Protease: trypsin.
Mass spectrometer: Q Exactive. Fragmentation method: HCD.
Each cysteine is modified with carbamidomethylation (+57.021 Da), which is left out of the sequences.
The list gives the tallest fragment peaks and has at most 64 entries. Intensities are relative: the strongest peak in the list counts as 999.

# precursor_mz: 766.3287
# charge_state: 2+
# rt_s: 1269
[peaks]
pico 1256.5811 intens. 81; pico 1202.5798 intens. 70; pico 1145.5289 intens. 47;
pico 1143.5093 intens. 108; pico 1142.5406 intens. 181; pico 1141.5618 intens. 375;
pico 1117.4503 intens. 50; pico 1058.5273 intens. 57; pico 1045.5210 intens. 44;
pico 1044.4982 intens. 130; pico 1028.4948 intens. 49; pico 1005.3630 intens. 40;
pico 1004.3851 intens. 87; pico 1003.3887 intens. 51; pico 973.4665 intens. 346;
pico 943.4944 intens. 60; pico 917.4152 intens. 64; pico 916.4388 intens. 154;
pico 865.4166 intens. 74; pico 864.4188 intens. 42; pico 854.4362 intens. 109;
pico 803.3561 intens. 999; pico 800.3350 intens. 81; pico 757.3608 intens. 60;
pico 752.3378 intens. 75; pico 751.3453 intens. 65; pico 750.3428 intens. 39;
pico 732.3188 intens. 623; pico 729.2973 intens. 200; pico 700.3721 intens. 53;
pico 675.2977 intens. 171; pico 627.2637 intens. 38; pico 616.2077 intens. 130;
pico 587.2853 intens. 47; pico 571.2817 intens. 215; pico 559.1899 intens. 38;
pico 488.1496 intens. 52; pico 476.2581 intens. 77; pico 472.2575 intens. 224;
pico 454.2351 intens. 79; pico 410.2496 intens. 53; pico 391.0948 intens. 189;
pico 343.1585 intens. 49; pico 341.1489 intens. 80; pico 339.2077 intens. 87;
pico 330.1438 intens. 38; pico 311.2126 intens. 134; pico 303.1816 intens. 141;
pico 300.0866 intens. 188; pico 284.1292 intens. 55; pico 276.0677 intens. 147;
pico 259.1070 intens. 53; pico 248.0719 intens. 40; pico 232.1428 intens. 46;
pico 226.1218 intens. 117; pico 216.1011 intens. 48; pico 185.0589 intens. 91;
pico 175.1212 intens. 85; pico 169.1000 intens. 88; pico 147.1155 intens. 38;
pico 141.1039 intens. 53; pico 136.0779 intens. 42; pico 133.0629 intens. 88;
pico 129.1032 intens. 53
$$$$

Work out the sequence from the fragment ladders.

The neutral mass of the precursor (m/z 766.3287, 2+) is 1530.643 Da.

From a start of water plus a proton (19.018), the y ions read from the C-terminal end:
y1 175.1212: +156.1034 = R
y2 232.1428: +57.0216 = G
y3 303.1816: +71.0388 = A
y 675.2977: +372.1161 = a stretch of undetermined residues
y 732.3188: +57.0211 = G
y 803.3561: +71.0373 = A
y 916.4388: +113.0827 = L/I
y 973.4665: +57.0277 = G
y 1044.4982: +71.0317 = A
y 1141.5618: +97.0636 = P
y 1256.5811: +115.0193 = D
Delta mass, final y ion to intact peptide (MH+): 275.07 = maybe C(+57.02) + D; order not shown

b series (read from the N-terminus; start 1.007, a proton):
b2 276.0677: +275.0604 = maybe C(+57.02) + D; order not shown
b3 391.0948: +115.0271 = D
b4 488.1496: +97.0548 = P
b5 559.1899: +71.0403 = A
b6 616.2077: +57.0178 = G
b7 729.2973: +113.0896 = L/I
b8 800.3350: +71.0377 = A

What the steps support is <275.0604>DPAGLAG<372.1161>AGR; they leave the rest open. Read L as L or I.

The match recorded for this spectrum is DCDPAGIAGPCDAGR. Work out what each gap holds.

Gap 275.0604 -> DC[+57.0215] (275.058)
Gap 372.1161 -> PC[+57.0215]D (372.110)
Total: 1530.619 Da calculated, 1530.643 Da from the precursor.

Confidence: firm, 99%
Assigned peaks: y1+ = 175.12, y2+ = 232.14, y3+ = 303.18, y6+ = 675.30, y7+ = 732.32, y8+ = 803.36, y9+ = 916.44, y10+ = 973.47, y11+ = 1044.50, y12+ = 1141.56, y12++ = 571.28, y13+ = 1256.58, b2+ = 276.07, b3+ = 391.09, b4+ = 488.15, b5+ = 559.19, b6+ = 616.21, b7+ = 729.30, b8+ = 800.34, a2+ = 248.07, int PA-CO = 141.10, int PA = 169.10, int PAG = 226.12, int DPA = 284.13, int PAGI = 339.21, int DPAG = 341.15